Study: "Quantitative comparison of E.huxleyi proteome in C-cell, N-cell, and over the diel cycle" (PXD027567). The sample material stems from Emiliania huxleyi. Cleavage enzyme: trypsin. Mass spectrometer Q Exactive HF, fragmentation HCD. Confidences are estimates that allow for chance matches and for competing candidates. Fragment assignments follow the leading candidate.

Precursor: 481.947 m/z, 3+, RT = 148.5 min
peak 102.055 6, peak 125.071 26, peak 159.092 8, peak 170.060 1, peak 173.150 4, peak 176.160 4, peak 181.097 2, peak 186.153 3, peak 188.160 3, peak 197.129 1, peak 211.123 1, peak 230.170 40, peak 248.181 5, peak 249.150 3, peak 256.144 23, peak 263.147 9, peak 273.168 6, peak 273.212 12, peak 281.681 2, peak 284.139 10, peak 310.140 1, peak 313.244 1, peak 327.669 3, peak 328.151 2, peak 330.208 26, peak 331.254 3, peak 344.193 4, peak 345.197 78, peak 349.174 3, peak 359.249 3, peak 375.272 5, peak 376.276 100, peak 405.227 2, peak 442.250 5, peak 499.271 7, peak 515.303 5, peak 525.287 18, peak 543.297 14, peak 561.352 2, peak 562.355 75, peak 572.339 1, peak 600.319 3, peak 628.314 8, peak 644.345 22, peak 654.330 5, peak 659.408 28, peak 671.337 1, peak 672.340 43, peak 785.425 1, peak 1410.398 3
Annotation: 376.28 y1 +K(tmt) | 562.36 y2 +W | 281.68 y2(2+) | 659.41 y3 +P | 330.21 y3(2+) | 345.20 b1 +(tmt)-D | 442.25 b2 +P | 543.30 b3 +T | 672.34 b4 +E | 785.43 b5 +I | 359.25 y1-NH3 | 273.17 y2-NH3(2+) | 525.29 b3-H2O | 654.33 b4-H2O | 515.30 a3 | 644.35 a4 | 256.14 internal-PW-CO | 284.14 internal-PW | 310.14 internal-PTE-H2O | 328.15 internal-PTE | 102.06 E immonium | 159.09 W immonium | 230.17 cleaved tag
Sequences that fit:
  (tmt)-DPTEIPWK(tmt), secure
PTMs: a TMT 6/10/11-plex tag on the N-terminus and a TMT 6/10/11-plex tag on K8; Calculated monoisotopic mass: 1442.8175 Da; Backbone bonds with an ion: 7 of 7; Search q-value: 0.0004; Species: Emiliania huxleyi; Observed mass: 1442.819 Da